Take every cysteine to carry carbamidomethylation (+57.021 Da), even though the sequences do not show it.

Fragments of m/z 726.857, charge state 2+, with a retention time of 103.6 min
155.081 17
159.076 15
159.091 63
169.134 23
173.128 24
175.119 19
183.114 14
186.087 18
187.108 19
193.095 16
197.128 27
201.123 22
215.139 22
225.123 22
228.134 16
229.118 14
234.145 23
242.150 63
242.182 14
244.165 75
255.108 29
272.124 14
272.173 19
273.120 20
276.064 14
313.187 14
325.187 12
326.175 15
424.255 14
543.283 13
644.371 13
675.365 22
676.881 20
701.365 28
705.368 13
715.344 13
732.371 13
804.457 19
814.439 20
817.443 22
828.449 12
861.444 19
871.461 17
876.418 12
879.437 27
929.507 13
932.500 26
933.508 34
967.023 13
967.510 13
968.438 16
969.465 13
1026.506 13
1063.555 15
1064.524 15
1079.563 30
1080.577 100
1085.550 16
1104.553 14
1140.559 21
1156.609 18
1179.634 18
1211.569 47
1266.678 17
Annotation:
y2 +PK 244.17
y6 732.37
y7 +F 879.44
y8 +F 1026.51
y9 +N 1140.56
y10 +A 1211.57
b2 +LQ 242.15
b3 +A 313.19
y6-NH3 715.34
b2-NH3 225.12
int DIP 326.18
Proposed peptides:
* LQANFFEMDIPK: 0.99
Mods: none; Intensity explained: 23%; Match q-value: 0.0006; Residues the ladder does not order: L1-Q2, E7-I10, P11-K12

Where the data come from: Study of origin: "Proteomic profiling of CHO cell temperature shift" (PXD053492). The sample originates from Cricetulus griseus. Conditions of this sample: strain: CHO-K1 (monoclonal antibody producing); material: cells; medium: SFM-II; treatment: temperature shift to 31 °C. Proteolysis was carried out with trypsin. The peptide ions were fragmented by HCD; the mass spectrometer was Orbitrap Eclipse.